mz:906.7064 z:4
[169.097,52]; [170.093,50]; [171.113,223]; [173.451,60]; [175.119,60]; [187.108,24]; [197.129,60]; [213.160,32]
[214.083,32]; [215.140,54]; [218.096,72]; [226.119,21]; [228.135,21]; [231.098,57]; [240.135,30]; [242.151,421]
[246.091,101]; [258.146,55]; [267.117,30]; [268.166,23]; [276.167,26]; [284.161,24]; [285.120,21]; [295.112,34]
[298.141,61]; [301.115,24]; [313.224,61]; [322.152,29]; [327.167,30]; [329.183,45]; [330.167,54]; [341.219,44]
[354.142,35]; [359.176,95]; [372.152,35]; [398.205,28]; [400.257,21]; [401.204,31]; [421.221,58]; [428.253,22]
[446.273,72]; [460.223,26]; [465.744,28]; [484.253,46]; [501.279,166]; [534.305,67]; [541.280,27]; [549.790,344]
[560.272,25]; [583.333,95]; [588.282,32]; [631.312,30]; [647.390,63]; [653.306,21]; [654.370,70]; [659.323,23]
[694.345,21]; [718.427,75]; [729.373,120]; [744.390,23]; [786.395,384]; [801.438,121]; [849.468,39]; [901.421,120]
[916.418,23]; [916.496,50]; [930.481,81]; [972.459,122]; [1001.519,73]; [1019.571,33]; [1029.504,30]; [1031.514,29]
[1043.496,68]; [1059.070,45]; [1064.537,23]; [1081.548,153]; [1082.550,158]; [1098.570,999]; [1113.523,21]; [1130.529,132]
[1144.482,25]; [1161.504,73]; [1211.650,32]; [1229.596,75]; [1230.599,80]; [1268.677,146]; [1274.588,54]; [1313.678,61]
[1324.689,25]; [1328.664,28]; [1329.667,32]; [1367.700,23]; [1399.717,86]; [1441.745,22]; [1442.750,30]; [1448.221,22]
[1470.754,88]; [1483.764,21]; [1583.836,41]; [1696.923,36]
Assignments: 175.12 -> y1 | 446.27 -> y4 | 583.33 -> y5 | 654.37 -> y6 | 801.44 -> y7 | 930.48 -> y8 | 465.74 -> y8²⁺ | 1001.52 -> y9 | 1098.57 -> y10 | 549.79 -> y10²⁺ | 1211.65 -> y11 | 1268.68 -> y12 | 1399.72 -> y13 | 1470.75 -> y14 | 1583.84 -> y15 | 1696.92 -> y16 | 1059.07 -> y20²⁺ | 1367.70 -> y26²⁺ | 171.11 -> b2 | 242.15 -> b3 | 341.22 -> b4 | 428.25 -> b5 | 1081.55 -> y10-NH3 | 541.28 -> y10-NH3²⁺ | 313.22 -> a4 | 400.26 -> a5 | 169.10 -> internal PA | 187.11 -> internal VS | 197.13 -> internal TL-H2O | 213.16 -> internal VL | 215.14 -> internal TL | 226.12 -> internal QP | 240.14 -> internal AVS-H2O | 258.15 -> internal AVS | 268.17 -> internal GIP | 298.14 -> internal PAE | 322.15 -> internal PSH | 329.18 -> internal SLQ | 421.22 -> internal PSHV | 534.31 -> internal PSHVL | 647.39 -> internal PSHVLL | 653.31 -> internal PAEFAH | 1082.55 -> y10-NH3 iso1
First choice: GIAVSSGSAC(+57.02)SSDSLQPSHVLLAMGIPAEFAHGTLR
Conf.: 99%
Chemical formula: C155H251N45O51S2 | Calculated mass: 3622.7872 Da | Precursor mass error: +2.6 ppm | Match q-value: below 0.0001 | Protein's organism: Fusobacterium nucleatum | Order not fixed by the main ion series: G1-I2, S6-C10, S11-Q16, P17-V20, G33-L35

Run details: Sample: Fusobacterium nucleatum subsp. nucleatum ATCC 23726. The study maps transcript 5' and 3' ends in Fusobacterium nucleatum and characterises FoxJ, a sigma E-dependent small RNA. Proteomics compared cells overexpressing FoxJ from a plasmid with empty-plasmid controls, by analysis of an excised SDS gel band and by label-free total proteome analysis. Recorded for this sample: strain: ATCC 23726; material: cells; genome: NZ_CP028109.1. Enzyme used for proteolysis: trypsin. These are HCD spectra acquired on Orbitrap Fusion.